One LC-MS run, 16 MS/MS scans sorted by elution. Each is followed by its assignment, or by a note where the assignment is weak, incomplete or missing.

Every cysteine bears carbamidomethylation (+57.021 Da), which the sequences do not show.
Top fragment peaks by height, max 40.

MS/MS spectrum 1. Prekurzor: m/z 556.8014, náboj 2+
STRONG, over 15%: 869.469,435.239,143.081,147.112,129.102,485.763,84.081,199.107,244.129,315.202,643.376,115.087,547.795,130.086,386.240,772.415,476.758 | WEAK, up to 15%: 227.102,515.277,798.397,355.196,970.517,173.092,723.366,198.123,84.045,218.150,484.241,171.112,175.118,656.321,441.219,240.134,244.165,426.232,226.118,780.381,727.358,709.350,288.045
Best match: AATPEKEAPAK (99%)
Chemical formula: C48H81N13O17
Explained intensity: 94%
Observed mass: 1111.588 Da
Labelled peaks: 147.112 (y1 +K), 218.150 (y2 +A), 315.202 (y3 +P), 386.240 (y4 +A), 515.277 (y5 +E), 643.376 (y6 +K), 772.415 (y7 +E), 869.469 (y8 +P), 435.239 (y8++), 970.517 (y9 +T), 485.763 (y9++), 143.081 (b2 +AA), 244.129 (b3 +T), 727.358 (b7), 798.397 (b8 +A), 129.102 (y1-H2O), 130.086 (y1-NH3), 426.232 (y8-H2O++), 476.758 (y9-H2O++), 226.118 (b3-H2O), 709.350 (b7-H2O), 780.381 (b8-H2O), 115.087 (a2), 547.795 (parent-H2O++), 171.112 (internal-TP-CO), 173.092 (internal-AT), 199.107 (internal-TP), 227.102 (internal-PE), 240.134 (internal-APA), 355.196 (internal-PEK), 484.241 (internal-PEKE), 84.045 (imm. E-H2O), 84.081 (imm. K-NH3)

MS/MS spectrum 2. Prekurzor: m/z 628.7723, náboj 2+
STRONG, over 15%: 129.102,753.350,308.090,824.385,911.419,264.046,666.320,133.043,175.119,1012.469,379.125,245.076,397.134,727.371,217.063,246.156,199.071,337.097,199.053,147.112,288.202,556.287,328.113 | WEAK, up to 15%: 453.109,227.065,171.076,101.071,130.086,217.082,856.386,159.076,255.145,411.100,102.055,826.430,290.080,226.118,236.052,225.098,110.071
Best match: EDTSASYQEAR (99%)
Chemical formula: C50H77N15O23
Explained intensity: 41%
Observed mass: 1255.530 Da
Labelled peaks: 175.119 (y1 +R), 246.156 (y2 +A), 666.320 (y5 +YQE), 753.350 (y6 +S), 824.385 (y7 +A), 911.419 (y8 +S), 1012.469 (y9 +T), 245.076 (b2 +ED), 227.065 (b2-H2O), 328.113 (b3-H2O), 102.055 (a1), 217.082 (a2), 101.071 (imm. Q)

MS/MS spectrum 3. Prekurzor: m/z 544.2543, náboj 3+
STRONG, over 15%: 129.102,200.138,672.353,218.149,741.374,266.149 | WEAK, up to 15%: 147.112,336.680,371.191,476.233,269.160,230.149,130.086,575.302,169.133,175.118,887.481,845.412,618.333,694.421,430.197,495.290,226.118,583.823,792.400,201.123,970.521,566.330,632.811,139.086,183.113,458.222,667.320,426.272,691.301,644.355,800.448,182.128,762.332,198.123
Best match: AKS(ph)PVTKS(ph)PVEEAK (99%)
Chemical formula: C64H113N17O28P2
Explained intensity: 79%
Observed mass: 1629.741 Da
Labelled peaks: 147.112 (y1 +K), 218.149 (y2 +A), 476.233 (y4 +EE), 575.302 (y5 +V), 672.353 (y6 +P), 336.680 (y6++), 632.811 (y11++), 200.138 (b2 +AK), 792.400 (b7), 129.102 (y1-H2O), 130.086 (y1-NH3), 201.123 (y2-NH3), 458.222 (y4-H2O), 741.374 (y7-H3PO4), 371.191 (y7-H3PO4++), 970.521 (y9-H3PO4), 583.823 (y11-H3PO4++), 667.320 (y12-H3PO4++), 182.128 (b2-H2O), 183.113 (b2-NH3), 269.160 (b3-H3PO4), 566.330 (b6-H3PO4), 694.421 (b7-H3PO4), 230.149 (internal-TK), 426.272 (internal-PVTK)

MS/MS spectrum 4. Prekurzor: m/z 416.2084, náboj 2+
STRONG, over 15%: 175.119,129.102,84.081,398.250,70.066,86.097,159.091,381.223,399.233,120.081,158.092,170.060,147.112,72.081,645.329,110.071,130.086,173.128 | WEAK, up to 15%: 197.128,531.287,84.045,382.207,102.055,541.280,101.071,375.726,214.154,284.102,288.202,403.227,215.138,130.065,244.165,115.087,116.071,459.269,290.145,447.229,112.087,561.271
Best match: WNELGGR (99%)
Chemical formula: C36H54N12O11
Explained intensity: 32%
Observed mass: 830.402 Da
Labelled peaks: 175.119 (y1 +R), 531.287 (y5), 645.329 (y6 +N), 158.092 (y1-NH3), 284.102 (b2-NH3), 84.045 (imm. E-H2O), 86.097 (imm. L/I), 102.055 (imm. E), 112.087 (imm. R-NH3), 159.091 (imm. W)

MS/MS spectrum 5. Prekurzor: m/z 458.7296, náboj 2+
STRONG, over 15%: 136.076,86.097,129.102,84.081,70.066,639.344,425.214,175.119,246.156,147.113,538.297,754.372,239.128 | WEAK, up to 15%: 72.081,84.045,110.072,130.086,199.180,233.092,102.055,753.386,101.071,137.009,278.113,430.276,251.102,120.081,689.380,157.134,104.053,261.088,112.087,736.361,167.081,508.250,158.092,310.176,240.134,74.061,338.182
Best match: YNTISYR (99%)
Chemical formula: C41H61N11O13
Explained intensity: 49%
Observed mass: 915.445 Da
Labelled peaks: 175.119 (y1 +R), 338.182 (y2 +Y), 425.214 (y3 +S), 538.297 (y4 +I), 639.344 (y5 +T), 753.386 (y6 +N), 278.113 (b2 +YN), 158.092 (y1-NH3), 736.361 (y6-NH3), 261.088 (b2-NH3), 233.092 (internal-SY-H2O), 251.102 (internal-SY), 74.061 (imm. T), 86.097 (imm. L/I), 112.087 (imm. R-NH3), 136.076 (imm. Y)

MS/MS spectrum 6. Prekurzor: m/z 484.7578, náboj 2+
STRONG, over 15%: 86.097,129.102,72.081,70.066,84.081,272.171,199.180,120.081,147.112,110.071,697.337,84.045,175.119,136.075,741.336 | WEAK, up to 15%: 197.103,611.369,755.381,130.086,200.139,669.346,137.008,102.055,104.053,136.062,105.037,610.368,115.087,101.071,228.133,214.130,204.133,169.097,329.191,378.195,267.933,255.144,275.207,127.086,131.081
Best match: GRPAWEPR (90%)
Chemical formula: C43H65N15O11
Explained intensity: 29%
Observed mass: 967.501 Da
Labelled peaks: 175.119 (y1 +R), 272.171 (y2 +P), 755.381 (y6), 378.195 (y6++), 214.130 (b2 +GR), 697.337 (b6), 255.144 (y2-NH3), 197.103 (b2-NH3), 669.346 (a6), 70.066 (imm. P), 84.045 (imm. E-H2O), 102.055 (imm. E)

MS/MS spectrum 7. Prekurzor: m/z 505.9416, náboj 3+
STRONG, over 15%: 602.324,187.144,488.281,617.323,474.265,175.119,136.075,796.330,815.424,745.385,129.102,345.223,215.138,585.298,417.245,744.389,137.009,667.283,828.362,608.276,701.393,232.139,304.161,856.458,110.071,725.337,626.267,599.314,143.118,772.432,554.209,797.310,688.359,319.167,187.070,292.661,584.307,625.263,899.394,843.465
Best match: KLDNTTAAVQELGR (99%)
Chemical formula: C63H110N20O23
Explained intensity: 34%
Observed mass: 1514.803 Da
Labelled peaks: 175.119 (y1 +R), 232.139 (y2 +G), 345.223 (y3 +L), 474.265 (y4 +E), 602.324 (y5 +Q), 701.393 (y6 +V), 772.432 (y7 +A), 843.465 (y8 +A), 744.389 (b7), 815.424 (b8 +A), 585.298 (y5-NH3), 292.661 (y5-H2O++)

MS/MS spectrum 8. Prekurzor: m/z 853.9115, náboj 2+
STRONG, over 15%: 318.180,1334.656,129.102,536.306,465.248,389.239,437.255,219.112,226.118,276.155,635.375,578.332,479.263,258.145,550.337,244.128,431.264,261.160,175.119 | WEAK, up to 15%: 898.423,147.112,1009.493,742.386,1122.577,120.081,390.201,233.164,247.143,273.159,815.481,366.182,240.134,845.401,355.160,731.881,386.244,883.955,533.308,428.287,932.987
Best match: (ac)-SDKPDLSEVEKFDR (90%)
Chemical formula: C73H115N19O28
Explained intensity: 17%
Observed mass: 1705.808 Da
Labelled peaks: 175.119 (y1 +R), 1009.493 (y8), 1122.577 (y9 +L), 1334.656 (y11 +PD), 731.881 (y12++ +K), 355.160 (b3-H2O), 845.401 (parent-NH3++), 120.081 (imm. F)

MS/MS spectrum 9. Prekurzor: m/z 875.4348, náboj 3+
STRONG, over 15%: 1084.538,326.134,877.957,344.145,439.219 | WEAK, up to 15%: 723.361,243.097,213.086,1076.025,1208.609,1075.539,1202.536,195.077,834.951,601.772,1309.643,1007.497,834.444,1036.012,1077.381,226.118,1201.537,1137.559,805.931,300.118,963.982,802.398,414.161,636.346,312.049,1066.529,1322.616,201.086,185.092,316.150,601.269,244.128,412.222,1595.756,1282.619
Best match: (ac)-AETLPGSGDSGPGTAALGPGVAETGTRR (90%)
Chemical formula: C108H178N34O42
Explained intensity: 74%
Observed mass: 2623.283 Da
Labelled peaks: 805.931 (y17++), 834.444 (y18++ +G), 877.957 (y19++ +S), 963.982 (y21++ +GD), 1007.497 (y22++ +S), 1036.012 (y23++ +G), 1084.538 (y24++ +P), 243.097 (b2 +(ac)-AE), 344.145 (b3 +T), 1075.539 (y24-H2O++), 1076.025 (y24-NH3++), 326.134 (b3-H2O), 439.219 (b4-H2O), 316.150 (a3), 201.086 (internal-AE), 226.118 (internal-TAA-H2O), 244.128 (internal-TAA), 414.161 (internal-PGSGD), 834.951 (y18++ isotope)

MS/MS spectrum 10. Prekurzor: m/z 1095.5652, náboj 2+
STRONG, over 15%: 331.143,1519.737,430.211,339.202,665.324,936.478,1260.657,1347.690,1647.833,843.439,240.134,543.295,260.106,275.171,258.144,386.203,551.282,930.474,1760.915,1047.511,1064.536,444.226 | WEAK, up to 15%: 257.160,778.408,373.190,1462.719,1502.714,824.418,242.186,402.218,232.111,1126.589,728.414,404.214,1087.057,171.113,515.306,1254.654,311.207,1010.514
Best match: AVCVLKGDSPVQGTINFEQK (99%)
Chemical formula: C95H156N26O31S
Explained intensity: 88%
Observed mass: 2189.116 Da
Labelled peaks: 275.171 (y2 +QK), 404.214 (y3 +E), 551.282 (y4 +F), 665.324 (y5 +N), 778.408 (y6 +I), 936.478 (y8 +GT), 1064.536 (y9 +Q), 1260.657 (y11 +PV), 1347.690 (y12 +S), 1462.719 (y13 +D), 1519.737 (y14 +G), 1647.833 (y15 +K), 824.418 (y15++), 1760.915 (y16 +L), 1010.514 (y18++ +CV), 171.113 (b2 +AV), 331.143 (b3 +C), 430.211 (b4 +V), 543.295 (b5 +L), 728.414 (b7 +KG), 843.439 (b8 +D), 930.474 (b9 +S), 1126.589 (b11 +PV), 1254.654 (b12 +Q), 257.160 (y2-H2O), 258.144 (y2-NH3), 386.203 (y3-H2O), 1047.511 (y9-NH3), 1502.714 (y14-NH3), 402.218 (a4), 1087.057 (parent-NH3++), 232.111 (internal-VC-CO), 242.186 (internal-LK), 260.106 (internal-VC), 373.190 (internal-CVL)

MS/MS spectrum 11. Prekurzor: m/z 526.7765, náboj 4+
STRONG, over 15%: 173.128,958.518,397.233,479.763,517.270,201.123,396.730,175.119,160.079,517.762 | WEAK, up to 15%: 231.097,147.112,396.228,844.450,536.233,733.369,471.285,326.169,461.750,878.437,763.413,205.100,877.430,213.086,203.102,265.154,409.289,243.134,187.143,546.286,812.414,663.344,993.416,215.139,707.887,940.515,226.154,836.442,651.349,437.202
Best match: SIMTEQLETIPKEEKAEK (90%)
Chemical formula: C90H154N22O33S
Explained intensity: 53%
Observed mass: 2103.077 Da
Labelled peaks: 147.112 (y1 +K), 733.369 (y6), 958.518 (y8 +PK), 479.763 (y8++), 651.349 (y11++ +ETI), 707.887 (y12++ +L), 836.442 (y14++ +EQ), 201.123 (b2 +SI), 940.515 (y8-H2O), 763.413 (y13-NH3++), 173.128 (a2), 187.143 (internal-TI-CO), 203.102 (internal-TE-CO), 213.086 (internal-TE-H2O), 215.139 (internal-TI), 226.154 (internal-PK), 231.097 (internal-TE), 243.134 (internal-LE)

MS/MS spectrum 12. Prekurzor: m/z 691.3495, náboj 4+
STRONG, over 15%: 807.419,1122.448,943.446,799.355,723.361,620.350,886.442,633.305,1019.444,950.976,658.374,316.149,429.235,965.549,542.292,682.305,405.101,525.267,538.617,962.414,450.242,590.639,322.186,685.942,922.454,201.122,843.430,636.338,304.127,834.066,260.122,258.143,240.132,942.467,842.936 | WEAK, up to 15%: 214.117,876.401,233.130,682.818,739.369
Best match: TSSVLGMSVESAPAVEEEKGEELKQK (60%)
Observed mass: 2761.369 Da
Labelled peaks: 807.419 (y14++), 538.617 (y14+++), 842.936 (y15++ +A), 950.976 (y17++ +ES), 258.143 (y2-NH3), 942.467 (y17-NH3++), 240.132 (internal-APA), 316.149 (internal-SVE)

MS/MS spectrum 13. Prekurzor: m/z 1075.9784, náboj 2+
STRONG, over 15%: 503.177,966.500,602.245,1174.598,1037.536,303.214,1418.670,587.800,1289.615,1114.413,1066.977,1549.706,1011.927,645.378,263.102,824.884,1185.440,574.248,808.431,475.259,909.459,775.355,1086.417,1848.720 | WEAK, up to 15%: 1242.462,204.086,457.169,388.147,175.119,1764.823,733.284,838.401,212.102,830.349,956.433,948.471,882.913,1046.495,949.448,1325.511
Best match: (pyro)-QEFDVMEDHAGTYGLGDRK (99%)
Chemical formula: C92H135N25O33S
Explained intensity: 83%
Observed mass: 2149.942 Da
Labelled peaks: 303.214 (y2 +RK), 475.259 (y4 +GD), 808.431 (y7 +YGL), 966.500 (y9 +GT), 1037.536 (y10 +A), 1174.598 (y11 +H), 587.800 (y11++), 1289.615 (y12 +D), 1418.670 (y13 +E), 1549.706 (y14 +M), 775.355 (y14++), 824.884 (y15++ +V), 388.147 (b3 +(pyro)-QEF), 503.177 (b4 +D), 602.245 (b5 +V), 733.284 (b6 +M), 1114.413 (b9 +EDH), 1185.440 (b10 +A), 1242.462 (b11 +G), 1848.720 (b17), 1325.511 (b12-H2O), 574.248 (a5), 1086.417 (a9), 1066.977 (parent-H2O++), 263.102 (internal-FD)

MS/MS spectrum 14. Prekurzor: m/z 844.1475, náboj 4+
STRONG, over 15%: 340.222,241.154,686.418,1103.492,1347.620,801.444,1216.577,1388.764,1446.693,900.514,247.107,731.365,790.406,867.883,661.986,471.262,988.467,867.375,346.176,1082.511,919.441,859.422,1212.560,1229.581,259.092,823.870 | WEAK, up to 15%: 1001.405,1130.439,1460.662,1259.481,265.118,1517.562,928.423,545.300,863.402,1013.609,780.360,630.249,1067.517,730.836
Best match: YTVPLPSPVQDSENLSGESGSFYEGTDDKVR (90%)
Chemical formula: C146H221N37O55
Explained intensity: 23%
Observed mass: 3372.561 Da
Labelled peaks: 790.406 (y7), 919.441 (y8 +E), 1082.511 (y9 +Y), 1229.581 (y10 +F), 1460.662 (y13 +SGS), 730.836 (y13++), 823.870 (y15++ +GE), 867.375 (y16++ +S), 265.118 (b2 +YT), 1212.560 (y10-NH3), 247.107 (b2-H2O), 346.176 (b3-H2O), 867.883 (y16++ isotope)

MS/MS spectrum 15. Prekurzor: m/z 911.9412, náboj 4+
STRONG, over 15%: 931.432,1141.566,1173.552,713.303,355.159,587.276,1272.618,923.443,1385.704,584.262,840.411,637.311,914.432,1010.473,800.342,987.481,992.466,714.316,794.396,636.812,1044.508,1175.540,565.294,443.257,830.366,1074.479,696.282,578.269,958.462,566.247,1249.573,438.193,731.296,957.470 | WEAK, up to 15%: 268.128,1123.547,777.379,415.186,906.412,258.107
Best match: VGGTKPAGGDFGEVLNSAANASATTTEPLPEQTQESL (90%)
Chemical formula: C154H246N42O60
Explained intensity: 68%
Observed mass: 3643.736 Da
Labelled peaks: 931.432 (y8), 1141.566 (y10 +PL), 443.257 (b5), 840.411 (b10), 987.481 (b11 +F), 1044.508 (b12 +G), 1173.552 (b13 +E), 587.276 (b13++), 1272.618 (b14 +V), 636.812 (b14++), 1385.704 (b15 +L), 957.470 (b21++), 1123.547 (y10-H2O), 578.269 (b13-H2O++), 992.466 (b22-NH3++), 258.107 (internal-EQ), 355.159 (internal-PEQ), 565.294 (internal-PLPEQ), 584.262 (internal-PEQTQ), 713.303 (internal-PEQTQE), 637.311 (b14++ isotope)

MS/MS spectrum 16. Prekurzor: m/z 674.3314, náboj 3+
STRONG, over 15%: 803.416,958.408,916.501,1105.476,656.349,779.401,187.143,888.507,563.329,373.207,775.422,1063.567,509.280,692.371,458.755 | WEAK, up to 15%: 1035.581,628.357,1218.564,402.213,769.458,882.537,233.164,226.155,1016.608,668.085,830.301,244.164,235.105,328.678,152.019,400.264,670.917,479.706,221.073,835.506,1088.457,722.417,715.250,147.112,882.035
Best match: FLLENSVLKMEY(ph)AEVR (60%)
Observed mass: 2019.972 Da
Labelled peaks: 1105.476 (y8), 1218.564 (y9 +L), 803.416 (b7), 916.501 (b8 +L), 1088.457 (y8-NH3), 233.164 (a2)

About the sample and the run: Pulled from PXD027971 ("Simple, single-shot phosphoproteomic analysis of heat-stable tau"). The study covers Macaca mulatta and Rattus norvegicus. Heat-stable (boiled, high salt, beta-mercaptoethanol) brain lysate; DTT or TCEP reduction, iodoacetamide alkylation, trypsin digestion, C18 desalting; total or TiO2-enriched phosphopeptides; nanoAcquity C18 140 min gradient, Q Exactive Plus, top-20 DDA HCD. Recorded for this sample: material: dorsolateral prefrontal cortex; time: 28.6 years of age; age group: aged; extract: heat-stable fraction, total lysate (unenriched). Digest: trypsin.